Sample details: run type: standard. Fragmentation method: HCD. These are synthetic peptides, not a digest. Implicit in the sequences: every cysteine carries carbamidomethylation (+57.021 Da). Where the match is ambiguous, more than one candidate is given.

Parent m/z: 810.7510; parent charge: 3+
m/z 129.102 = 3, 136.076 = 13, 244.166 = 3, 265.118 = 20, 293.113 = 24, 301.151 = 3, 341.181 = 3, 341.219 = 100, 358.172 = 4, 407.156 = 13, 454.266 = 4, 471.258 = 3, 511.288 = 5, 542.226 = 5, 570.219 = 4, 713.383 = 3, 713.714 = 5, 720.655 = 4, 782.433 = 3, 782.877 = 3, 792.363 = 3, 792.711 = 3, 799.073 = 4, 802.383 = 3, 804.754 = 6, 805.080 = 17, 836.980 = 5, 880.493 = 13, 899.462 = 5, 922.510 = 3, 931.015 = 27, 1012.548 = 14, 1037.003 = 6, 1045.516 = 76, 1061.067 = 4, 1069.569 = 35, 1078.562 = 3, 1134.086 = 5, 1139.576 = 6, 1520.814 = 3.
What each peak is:
y3: 341.22
b17++: 1045.52
y18++: 1069.57
y16++: 931.02
b2: 293.11
a2: 265.12
parent-NH3+++: 805.08
y17++: 1012.55
immonium Y: 136.08
b3: 407.16
y15++: 880.49
parent-H2O+++: 804.75
b17-NH3++: 1037.00
y19++: 1134.09
y18+++ iso1: 713.71
a4: 542.23
y14++: 836.98
b4: 570.22
int. IKPD: 454.27
y18+++: 713.38
y2: 244.17
int. KPD: 341.18
y1-H2O: 129.10
y16-NH3++: 922.51
Leading candidate: YENYTSSFFIRDIIKPDPPK - 0.90
Modifications: none
Calculated monoisotopic mass: 2429.2267 Da
Error: +1.8 ppm
Neutral mass: 2429.231 Da
Residues the ladder does not order: S7-D17, P19-K20